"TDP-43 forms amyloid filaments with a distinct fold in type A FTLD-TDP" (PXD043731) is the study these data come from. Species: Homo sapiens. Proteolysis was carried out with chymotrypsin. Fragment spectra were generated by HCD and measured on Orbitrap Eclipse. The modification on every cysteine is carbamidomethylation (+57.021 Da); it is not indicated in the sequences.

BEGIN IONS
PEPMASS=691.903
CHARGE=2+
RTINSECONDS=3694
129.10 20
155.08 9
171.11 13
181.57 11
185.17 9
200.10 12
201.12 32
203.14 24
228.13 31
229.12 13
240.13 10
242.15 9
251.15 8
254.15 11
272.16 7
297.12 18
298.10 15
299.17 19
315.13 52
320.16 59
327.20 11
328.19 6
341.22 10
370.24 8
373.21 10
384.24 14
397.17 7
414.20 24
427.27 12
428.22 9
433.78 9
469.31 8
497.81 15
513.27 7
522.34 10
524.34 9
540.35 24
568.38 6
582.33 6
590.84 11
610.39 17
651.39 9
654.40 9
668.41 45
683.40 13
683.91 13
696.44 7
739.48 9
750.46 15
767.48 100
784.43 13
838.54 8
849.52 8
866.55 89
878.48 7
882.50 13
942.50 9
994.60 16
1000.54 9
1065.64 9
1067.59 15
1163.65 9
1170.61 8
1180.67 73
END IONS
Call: LGQKLQVVQADIA
Conf.: high
Modifications: none
Backbone bonds with an ion: 10 of 12
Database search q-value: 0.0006
Protein match: Core histone macro-H2A.1 (MACROH2A1, O75367)
Residues: 193-205
Observed mass: 1381.791 Da
Termini: one end was not made by the enzyme
Explained peaks: b2 (171.11), internal-QA (200.10), internal-DI-28 (201.12), y2 (203.14), internal-QV (228.13), internal-DI (229.12), internal-LQ (242.15), b3 (299.17), internal-QAD (315.13), internal-QVV (327.20), internal-LQV (341.22), internal-QKL (370.24), b7^2 (384.24), internal-VQAD (414.20), b4 (427.27), internal-QADI (428.22), b8^2 (433.78), internal-KLQV (469.31), b9^2 (497.81), b5-18 (522.34), b5 (540.35), b11-17^2 (582.33), b11^2 (590.84), b6-17 (651.39), b6 (668.41), parent-17^2 (683.40), parent-17^2 M+1 (683.91), a7 (739.48), b7-17 (750.46), b7 (767.48), b8-17 (849.52), b8 (866.55), b9 (994.60), b10 (1065.64), b11-17 (1163.65), b11 (1180.67)